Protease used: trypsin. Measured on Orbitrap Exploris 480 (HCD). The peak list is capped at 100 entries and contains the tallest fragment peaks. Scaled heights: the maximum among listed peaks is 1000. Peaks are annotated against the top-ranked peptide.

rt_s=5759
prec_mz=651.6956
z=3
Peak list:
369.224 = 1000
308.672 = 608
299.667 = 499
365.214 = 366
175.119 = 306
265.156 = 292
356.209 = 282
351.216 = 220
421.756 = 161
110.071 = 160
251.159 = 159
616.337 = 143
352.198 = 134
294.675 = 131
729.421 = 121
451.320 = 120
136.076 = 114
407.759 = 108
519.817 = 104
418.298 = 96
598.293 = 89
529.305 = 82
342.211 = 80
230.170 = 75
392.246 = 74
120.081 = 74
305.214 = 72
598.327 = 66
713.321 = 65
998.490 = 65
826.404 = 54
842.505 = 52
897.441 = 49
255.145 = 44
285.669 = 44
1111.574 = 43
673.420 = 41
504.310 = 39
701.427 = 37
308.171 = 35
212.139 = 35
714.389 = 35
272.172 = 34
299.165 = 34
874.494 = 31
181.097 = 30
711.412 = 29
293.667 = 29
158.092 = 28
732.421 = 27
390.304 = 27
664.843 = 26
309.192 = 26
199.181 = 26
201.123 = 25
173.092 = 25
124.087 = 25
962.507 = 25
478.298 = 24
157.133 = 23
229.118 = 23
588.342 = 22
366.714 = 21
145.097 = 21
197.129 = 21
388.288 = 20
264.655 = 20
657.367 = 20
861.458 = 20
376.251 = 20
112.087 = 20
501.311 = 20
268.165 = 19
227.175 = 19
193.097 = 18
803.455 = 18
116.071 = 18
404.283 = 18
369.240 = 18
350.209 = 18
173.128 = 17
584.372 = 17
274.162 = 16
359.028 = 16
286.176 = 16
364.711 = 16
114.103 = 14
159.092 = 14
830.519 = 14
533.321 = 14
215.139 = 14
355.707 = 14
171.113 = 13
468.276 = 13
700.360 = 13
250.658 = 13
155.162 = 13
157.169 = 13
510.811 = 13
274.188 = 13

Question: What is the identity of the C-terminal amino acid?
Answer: Arginine (R)

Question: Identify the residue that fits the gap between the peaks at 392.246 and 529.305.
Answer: It works out to 137.059, which fits histidine (H) (residue mass 137.059).

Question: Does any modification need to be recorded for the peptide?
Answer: Affirmative: a TMTpro tag on the N-terminus.

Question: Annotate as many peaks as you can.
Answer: [(110.071, "H immonium"), (112.087, "R-NH3 immonium"), (145.097, "TA-CO internal"), (158.092, "y1-NH3"), (173.092, "TA internal"), (173.128, "SL-CO internal"), (175.119, "y1"), (197.129, "LT-H2O internal"), (199.181, "LI-CO internal"), (201.123, "SL internal"), (215.139, "LT internal"), (227.175, "LI internal"), (229.118, "LD internal"), (255.145, "y2-NH3"), (265.156, "b2^2"), (268.165, "LTA-H2O internal"), (272.172, "y2"), (286.176, "LTA internal"), (299.667, "b3-H2O^2"), (305.214, "cleaved tag"), (308.672, "b3^2"), (351.216, "y3-H2O"), (352.198, "y3-NH3"), (356.209, "b4-H2O^2"), (365.214, "b4^2"), (369.224, "y3"), (392.246, "b1"), (421.756, "b5^2"), (478.298, "b6^2"), (501.311, "a2"), (519.817, "b7-H2O^2"), (529.305, "b2"), (588.342, "a3"), (598.293, "y6"), (598.327, "b3-H2O"), (616.337, "b3"), (701.427, "a4"), (711.412, "b4-H2O"), (713.321, "y7"), (729.421, "b4"), (826.404, "y8"), (842.505, "b5"), (897.441, "y9"), (998.490, "y10"), (1111.574, "y11")]

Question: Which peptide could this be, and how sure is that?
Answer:
1. [TMTpro]-SHSLILTALDGGDPPR, 99%

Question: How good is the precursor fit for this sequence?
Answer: Calculation gives m/z 651.6957, hence an error of -0.1 ppm.